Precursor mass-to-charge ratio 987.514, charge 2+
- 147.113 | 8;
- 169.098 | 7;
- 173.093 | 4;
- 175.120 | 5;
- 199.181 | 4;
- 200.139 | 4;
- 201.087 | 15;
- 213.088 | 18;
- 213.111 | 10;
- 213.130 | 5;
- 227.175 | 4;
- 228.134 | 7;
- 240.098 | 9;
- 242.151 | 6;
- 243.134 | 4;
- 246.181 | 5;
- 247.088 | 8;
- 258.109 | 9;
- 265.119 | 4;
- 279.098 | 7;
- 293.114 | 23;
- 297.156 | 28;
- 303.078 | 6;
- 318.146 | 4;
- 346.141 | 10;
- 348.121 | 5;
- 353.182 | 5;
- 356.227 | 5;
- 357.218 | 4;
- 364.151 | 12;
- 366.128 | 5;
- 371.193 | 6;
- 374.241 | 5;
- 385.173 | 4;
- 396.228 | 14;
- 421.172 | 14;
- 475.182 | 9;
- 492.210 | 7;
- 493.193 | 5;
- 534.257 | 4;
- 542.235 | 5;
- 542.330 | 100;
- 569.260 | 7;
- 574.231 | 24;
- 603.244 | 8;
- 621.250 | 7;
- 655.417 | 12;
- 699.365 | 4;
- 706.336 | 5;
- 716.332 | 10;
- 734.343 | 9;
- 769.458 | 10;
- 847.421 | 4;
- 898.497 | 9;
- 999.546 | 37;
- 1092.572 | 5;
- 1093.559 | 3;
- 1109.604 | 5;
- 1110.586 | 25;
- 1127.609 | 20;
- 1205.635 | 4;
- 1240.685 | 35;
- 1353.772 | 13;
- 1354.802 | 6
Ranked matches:
* EAYEQLLQTENLPAQVK [99%]
Modified residues: none | Matched intensity: 80% | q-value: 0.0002 | Source protein: Histone demethylase UTY (UTY, O14607) | Location: 223-239 | Organism: Homo sapiens | Neutral mass: 1973.013 Da | Residues the ladder does not order: E1-A2, P13-A14
Assignments: 147.11 = y1 | 169.10 = int(PA) | 173.09 = a2 | 199.18 = int(LL-CO) | 200.14 = int(NL-CO) | 201.09 = b2 | 227.18 = int(LL) | 228.13 = int(NL) | 240.10 = int(EQ-H2O) | 242.15 = int(QL) | 246.18 = y2 | 258.11 = int(EQ) | 265.12 = int(YE-CO) | 293.11 = int(YE) | 297.16 = int(PAQ) | 346.14 = b3-H2O | 353.18 = int(EQL-H2O) | 356.23 = y3-H2O | 357.22 = y3-NH3 | 364.15 = b3 | 371.19 = int(EQL) | 374.24 = y3 | 396.23 = int(NLPA) | 421.17 = int(YEQ) | 475.18 = b4-H2O | 492.21 = int(AYEQ) | 493.19 = b4 | 534.26 = int(YEQL) | 542.33 = y5 | 603.24 = b5-H2O | 621.25 = b5 | 655.42 = y6 | 706.34 = a6 | 716.33 = b6-H2O | 734.34 = b6 | 769.46 = y7 | 847.42 = b7 | 898.50 = y8 | 999.55 = y9 | 1109.60 = y10-H2O | 1110.59 = y10-NH3 | 1127.61 = y10 | 1240.69 = y11 | 1353.77 = y12

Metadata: Source species: Homo sapiens. The sample: material: cells; extract: streptavidin pull-down of biotinylated proteins. Enzyme used for proteolysis: trypsin. Data acquired on Q Exactive HF. Note that fragments of known charge are reported as if singly charged.